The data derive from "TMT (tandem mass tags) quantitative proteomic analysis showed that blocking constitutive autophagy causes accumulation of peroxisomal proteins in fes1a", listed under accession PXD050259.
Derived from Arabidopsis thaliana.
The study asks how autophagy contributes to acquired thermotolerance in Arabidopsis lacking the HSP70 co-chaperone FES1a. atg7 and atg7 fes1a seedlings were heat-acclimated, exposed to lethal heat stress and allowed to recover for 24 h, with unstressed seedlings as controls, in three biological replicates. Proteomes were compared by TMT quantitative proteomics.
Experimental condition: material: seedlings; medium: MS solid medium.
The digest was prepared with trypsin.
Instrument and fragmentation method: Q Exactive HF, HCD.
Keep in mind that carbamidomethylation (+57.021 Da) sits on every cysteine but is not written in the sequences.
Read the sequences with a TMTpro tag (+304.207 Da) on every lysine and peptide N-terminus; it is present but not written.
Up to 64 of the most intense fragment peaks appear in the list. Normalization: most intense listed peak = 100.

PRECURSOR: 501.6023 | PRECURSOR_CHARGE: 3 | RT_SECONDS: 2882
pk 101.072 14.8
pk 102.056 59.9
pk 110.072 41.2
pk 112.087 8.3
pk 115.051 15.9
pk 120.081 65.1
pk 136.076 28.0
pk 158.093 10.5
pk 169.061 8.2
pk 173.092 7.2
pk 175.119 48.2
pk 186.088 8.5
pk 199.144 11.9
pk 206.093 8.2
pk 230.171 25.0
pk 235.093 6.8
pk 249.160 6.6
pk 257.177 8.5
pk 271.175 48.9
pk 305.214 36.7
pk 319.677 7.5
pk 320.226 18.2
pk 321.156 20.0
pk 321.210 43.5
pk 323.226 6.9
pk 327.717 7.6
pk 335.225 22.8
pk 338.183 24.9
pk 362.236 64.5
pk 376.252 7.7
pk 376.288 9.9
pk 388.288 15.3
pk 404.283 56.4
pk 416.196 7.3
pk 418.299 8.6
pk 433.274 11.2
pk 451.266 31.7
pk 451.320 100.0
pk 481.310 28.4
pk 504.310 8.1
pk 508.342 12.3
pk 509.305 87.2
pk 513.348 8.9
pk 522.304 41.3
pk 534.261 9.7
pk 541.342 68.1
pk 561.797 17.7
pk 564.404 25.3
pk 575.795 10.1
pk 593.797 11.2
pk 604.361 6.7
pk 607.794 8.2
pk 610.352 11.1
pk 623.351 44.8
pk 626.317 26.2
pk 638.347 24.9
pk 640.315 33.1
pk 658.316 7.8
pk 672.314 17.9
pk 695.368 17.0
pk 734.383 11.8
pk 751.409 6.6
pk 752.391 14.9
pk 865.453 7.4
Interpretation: GFEGGQTALYR (very strong, 99%)
Theoretical neutral mass: 1501.7850 Da | Cleavages seen: 10 of 10 | Species: Arabidopsis thaliana | Observed mass: 1501.785 Da
Fragment ions:
b2 509.305
imm F 120.081
b1 362.236
imm E 102.056
y1 175.119
y5 623.351
y4 522.304
whole tag 305.214
y3 451.266
a2 481.310
imm Y 136.076
b3 638.347
y2 338.183
y2-NH3 321.156
b4 695.368
b5 752.391
imm Q 101.072
b5-H2O 734.383
a3 610.352
y1-NH3 158.093
imm R-NH3 112.087
y8 865.453
y6 751.409